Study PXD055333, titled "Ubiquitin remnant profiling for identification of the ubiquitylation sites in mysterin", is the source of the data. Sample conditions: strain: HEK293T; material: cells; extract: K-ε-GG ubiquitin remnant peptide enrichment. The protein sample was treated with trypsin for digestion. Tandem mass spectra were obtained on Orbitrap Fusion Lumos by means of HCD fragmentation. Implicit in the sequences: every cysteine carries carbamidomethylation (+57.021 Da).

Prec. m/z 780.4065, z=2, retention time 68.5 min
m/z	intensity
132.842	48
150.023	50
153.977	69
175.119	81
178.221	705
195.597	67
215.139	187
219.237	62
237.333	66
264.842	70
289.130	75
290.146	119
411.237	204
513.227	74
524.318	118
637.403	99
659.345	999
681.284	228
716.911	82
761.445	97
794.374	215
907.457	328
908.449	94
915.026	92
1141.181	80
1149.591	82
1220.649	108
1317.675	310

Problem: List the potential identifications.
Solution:
- EIPAK(+114.04)IIFEDDR: 99%

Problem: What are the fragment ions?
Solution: 175.119: y1 +R, 290.146: y2 +D, 681.284: y5 +FED, 794.374: y6 +I, 907.457: y7 +I, 1149.591: y8 +K(+114.04), 1220.649: y9 +A, 1317.675: y10 +P, 659.345: y10²⁺, 215.139: a2, 411.237: internal PAK(+114.04), 524.318: internal IPAK(+114.04), 637.403: internal PAK(+114.04)II

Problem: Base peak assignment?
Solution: mz=659.345; ion=y10²⁺; description=the last 10 residues (PAKIIFEDDR), charge 2+

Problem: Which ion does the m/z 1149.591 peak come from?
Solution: The peak at m/z 1149.591 belongs to y8, i.e. the last 8 residues (KIIFEDDR), charge 1+.

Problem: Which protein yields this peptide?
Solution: Adenosine 5'-monophosphoramidase HINT1 (HINT1, P49773), residues 26 to 37.